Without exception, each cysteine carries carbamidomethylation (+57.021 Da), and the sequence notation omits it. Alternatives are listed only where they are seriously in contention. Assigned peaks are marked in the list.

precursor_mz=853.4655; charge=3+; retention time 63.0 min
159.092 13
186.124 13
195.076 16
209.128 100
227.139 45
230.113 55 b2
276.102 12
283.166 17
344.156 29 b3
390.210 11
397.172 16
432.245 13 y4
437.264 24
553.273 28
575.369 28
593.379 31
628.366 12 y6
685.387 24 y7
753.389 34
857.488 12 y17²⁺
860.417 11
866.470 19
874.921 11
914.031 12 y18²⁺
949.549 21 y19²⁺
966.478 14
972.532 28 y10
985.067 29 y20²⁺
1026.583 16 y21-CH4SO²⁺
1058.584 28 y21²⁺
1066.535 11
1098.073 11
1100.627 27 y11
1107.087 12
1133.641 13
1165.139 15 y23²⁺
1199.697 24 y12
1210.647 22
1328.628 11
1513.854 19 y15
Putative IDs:
#1 TQNVM(+15.99)AALSISNIVKSSLGPVGLDK	0.99
Chemical formula: C110H192N30O37S; Monoisotopic mass: 2557.3785 Da; Mass error: -1.5 ppm; Explained intensity: 41%; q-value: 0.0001; Source protein: T-complex protein 1 subunit alpha (CCT1, P12613); Residues: 22-46; Protein's organism: Drosophila melanogaster; Precursor neutral mass: 2557.375 Da; Order not fixed by the main ion series: T1-Q2, S9-I10, S11-I13, S16-L18, P20-V21, G22-K25

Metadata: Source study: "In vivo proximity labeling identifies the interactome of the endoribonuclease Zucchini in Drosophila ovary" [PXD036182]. Sample origin: Drosophila melanogaster. Recorded for this sample: material: ovary; genotype: transgenic Zucchini-TurboID; treatment: bait: Zucchini-TurboID; extract: streptavidin-enriched biotinylated peptides. The peptides come from proteins digested with trypsin. Setup: Orbitrap Eclipse, HCD.